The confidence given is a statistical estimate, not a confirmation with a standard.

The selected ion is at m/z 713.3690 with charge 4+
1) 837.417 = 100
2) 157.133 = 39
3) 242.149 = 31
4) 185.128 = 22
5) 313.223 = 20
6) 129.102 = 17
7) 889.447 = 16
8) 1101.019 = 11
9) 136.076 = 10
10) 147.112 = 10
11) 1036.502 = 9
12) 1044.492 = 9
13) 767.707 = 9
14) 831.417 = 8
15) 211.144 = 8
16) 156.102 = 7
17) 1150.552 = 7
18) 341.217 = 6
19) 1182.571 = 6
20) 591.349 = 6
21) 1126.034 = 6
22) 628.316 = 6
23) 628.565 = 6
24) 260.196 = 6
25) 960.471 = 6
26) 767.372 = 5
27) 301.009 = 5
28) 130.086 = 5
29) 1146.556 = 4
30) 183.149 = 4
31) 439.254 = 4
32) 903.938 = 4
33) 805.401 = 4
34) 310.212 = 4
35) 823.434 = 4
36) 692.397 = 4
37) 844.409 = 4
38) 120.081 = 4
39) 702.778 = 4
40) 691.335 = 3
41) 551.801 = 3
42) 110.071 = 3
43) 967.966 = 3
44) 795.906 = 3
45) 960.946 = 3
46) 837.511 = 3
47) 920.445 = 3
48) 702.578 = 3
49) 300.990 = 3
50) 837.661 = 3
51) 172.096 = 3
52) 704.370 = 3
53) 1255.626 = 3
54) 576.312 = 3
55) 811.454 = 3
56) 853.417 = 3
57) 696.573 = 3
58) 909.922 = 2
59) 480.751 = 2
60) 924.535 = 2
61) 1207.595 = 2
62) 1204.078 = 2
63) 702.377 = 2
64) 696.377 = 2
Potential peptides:
#1 ALGVPLVEHQTDLMK[Lactyl]GEHMTPAYLK (confidence 0.80)
Assigned peaks: 837.417 y21³⁺; 157.133 a2; 242.149 b3; 185.128 b2; 313.223 a4; 129.102 y1-H2O; 889.447 y23³⁺; 1101.019 y18²⁺; 136.076 immonium Y; 147.112 y1; 1036.502 y17²⁺; 767.707 y19³⁺+i; 211.144 internal-PL; 1150.552 y19²⁺; 341.217 b4; 591.349 y5; 260.196 y2; 767.372 y19³⁺; 130.086 y1-NH3; 1146.556 y10; 183.149 internal-PL-CO; 439.254 internal-PLVE; 903.938 y15²⁺; 310.212 internal-VPL; 823.434 y7; 692.397 y6; 844.409 y14-H2O²⁺; 691.335 y17³⁺; 110.071 immonium H; 967.966 y16²⁺; 795.906 y13²⁺; 704.370 internal-PLVEHQ; 1255.626 y21²⁺; 576.312 internal-PLVEH; 853.417 y14²⁺; 480.751 y8²⁺

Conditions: Species: Frankliniella sp. BIOUG14947-G11. Experimental condition: material: whole insect; extract: anti-lactyllysine immunoaffinity enrichment. Proteins were proteolysed with trypsin. MS2 spectra: HCD, acquired on Q Exactive HF.